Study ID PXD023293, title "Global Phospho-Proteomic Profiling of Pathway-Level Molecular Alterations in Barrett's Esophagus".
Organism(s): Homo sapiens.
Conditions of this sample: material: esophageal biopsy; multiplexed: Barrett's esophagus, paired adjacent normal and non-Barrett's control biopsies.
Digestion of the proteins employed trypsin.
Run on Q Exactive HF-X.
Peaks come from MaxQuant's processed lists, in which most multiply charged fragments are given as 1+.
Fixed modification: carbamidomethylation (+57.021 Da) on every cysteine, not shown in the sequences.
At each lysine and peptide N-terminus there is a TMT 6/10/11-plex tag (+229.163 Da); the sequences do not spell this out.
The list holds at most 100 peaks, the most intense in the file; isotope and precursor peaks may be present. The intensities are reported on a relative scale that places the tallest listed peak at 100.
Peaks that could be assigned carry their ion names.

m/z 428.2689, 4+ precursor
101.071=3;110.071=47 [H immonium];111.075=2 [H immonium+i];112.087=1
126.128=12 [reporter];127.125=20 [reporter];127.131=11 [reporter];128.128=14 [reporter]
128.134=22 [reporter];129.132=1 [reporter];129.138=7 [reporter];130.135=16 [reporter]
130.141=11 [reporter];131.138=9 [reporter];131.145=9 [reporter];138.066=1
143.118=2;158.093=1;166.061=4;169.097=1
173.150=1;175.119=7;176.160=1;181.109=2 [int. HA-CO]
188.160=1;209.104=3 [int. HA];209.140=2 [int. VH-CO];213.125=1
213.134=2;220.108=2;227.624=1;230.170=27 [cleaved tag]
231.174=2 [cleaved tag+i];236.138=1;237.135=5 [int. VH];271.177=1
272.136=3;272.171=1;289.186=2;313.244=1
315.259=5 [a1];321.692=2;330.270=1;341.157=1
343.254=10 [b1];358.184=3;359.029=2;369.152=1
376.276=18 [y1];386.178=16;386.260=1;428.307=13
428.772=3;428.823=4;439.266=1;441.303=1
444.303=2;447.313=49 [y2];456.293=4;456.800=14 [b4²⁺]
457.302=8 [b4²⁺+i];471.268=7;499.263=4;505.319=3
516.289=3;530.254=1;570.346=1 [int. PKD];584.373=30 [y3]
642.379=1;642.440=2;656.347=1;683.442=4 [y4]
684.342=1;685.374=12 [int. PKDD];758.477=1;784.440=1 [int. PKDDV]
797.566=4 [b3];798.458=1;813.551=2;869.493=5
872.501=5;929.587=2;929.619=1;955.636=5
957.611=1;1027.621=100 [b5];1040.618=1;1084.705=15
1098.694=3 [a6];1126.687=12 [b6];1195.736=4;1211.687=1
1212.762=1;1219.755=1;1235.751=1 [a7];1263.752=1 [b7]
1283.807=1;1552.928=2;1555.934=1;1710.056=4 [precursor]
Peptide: LPKDDVHAK
Certainty: confident
Elemental formula: C69[13C]12H135N16[15N]3O20
Explained intensity: 75%
Cleavages seen: 7 of 8
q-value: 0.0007
Source protein: DNA-dependent protein kinase catalytic subunit (PRKDC, P78527)
Protein's organism: Homo sapiens
Observed mass: 1709.046 Da
Residues whose order the peaks leave open: P2-K3